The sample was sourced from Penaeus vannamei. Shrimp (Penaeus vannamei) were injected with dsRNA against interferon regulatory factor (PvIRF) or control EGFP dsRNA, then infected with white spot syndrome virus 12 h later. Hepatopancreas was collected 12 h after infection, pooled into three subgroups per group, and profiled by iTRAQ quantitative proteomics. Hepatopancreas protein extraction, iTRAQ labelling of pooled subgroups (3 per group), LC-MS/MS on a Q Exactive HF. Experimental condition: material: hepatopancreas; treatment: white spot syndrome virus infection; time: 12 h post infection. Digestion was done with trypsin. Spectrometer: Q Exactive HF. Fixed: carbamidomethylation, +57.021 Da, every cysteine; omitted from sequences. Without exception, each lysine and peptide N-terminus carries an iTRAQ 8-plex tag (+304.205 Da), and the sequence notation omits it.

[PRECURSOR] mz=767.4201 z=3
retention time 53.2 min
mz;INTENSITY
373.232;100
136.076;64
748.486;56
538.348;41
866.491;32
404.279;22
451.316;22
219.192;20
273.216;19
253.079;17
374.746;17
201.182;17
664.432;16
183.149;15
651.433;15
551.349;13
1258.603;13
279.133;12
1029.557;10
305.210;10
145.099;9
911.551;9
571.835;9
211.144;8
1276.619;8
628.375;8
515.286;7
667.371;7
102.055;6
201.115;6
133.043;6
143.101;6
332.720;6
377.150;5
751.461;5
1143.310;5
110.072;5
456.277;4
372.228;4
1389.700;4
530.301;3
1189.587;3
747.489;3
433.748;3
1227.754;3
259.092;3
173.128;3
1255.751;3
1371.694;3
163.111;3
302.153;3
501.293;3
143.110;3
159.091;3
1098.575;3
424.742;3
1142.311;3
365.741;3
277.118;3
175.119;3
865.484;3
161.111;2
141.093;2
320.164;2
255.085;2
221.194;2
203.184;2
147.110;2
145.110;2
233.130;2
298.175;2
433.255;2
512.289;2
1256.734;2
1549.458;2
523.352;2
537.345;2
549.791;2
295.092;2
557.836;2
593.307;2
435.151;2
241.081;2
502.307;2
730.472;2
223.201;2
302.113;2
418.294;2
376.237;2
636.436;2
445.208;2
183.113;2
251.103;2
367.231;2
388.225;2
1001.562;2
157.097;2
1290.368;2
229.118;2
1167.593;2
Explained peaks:
- y_1, 451.316
- y_2, 538.348
- y_3, 651.433
- y_4, 748.486
- y_4²⁺, 374.746
- y_5, 911.551
- y_5²⁺, 456.277
- b_1, 404.279
- b_2, 551.349
- b_3, 664.432
- b_4, 751.461
- b_5, 866.491
- b_6, 1029.557
- b_7, 1189.587
- b_8, 1276.619
- b_9, 1389.700
- y_4-H2O, 730.472
- y_4-H2O²⁺, 365.741
- b_8-H2O, 1258.603
- b_9-H2O, 1371.694
- a_2, 523.352
- a_3, 636.436
- a_6, 1001.562
- int. PL-CO, 183.149
- int. PL, 211.144
- int. PLS, 298.175
- Imm-C(cam), 133.043
- Imm-Y, 136.076
- intact tag, 305.210
Leading candidate: VFISDYCSLYPLSK (99%)
Explained intensity: 51%
Protein match: Putative activating signal cointegrator 1 complex subunit 2 isoform X2 (C7M84_001099, A0A3R7QVV3)
Measured neutral mass: 2299.238 Da
Order not shown by the fragments: none